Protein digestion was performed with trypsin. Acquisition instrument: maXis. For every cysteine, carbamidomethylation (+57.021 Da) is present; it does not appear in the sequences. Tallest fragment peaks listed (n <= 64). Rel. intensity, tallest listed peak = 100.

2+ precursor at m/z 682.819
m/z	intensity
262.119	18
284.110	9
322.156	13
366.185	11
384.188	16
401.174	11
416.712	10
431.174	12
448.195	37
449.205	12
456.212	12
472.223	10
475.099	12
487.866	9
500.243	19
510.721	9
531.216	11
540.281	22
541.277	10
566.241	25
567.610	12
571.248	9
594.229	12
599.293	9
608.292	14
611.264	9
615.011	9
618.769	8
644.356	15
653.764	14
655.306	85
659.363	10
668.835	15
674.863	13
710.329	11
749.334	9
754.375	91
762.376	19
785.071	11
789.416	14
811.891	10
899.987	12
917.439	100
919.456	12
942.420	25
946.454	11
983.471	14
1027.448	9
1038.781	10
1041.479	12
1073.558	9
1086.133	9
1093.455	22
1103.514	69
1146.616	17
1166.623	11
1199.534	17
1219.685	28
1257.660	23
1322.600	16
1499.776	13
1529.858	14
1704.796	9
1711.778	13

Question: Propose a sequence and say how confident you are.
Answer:
- FNWYVDGVEVH	99%

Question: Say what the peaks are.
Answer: 262.119 b2; 384.188 y3; 431.174 b3-NH3; 448.195 b3; 540.281 y5; 594.229 b4-NH3; 611.264 b4; 655.306 y6; 710.329 b5; 754.375 y7; 917.439 y8; 1093.455 b9-NH3; 1103.514 y9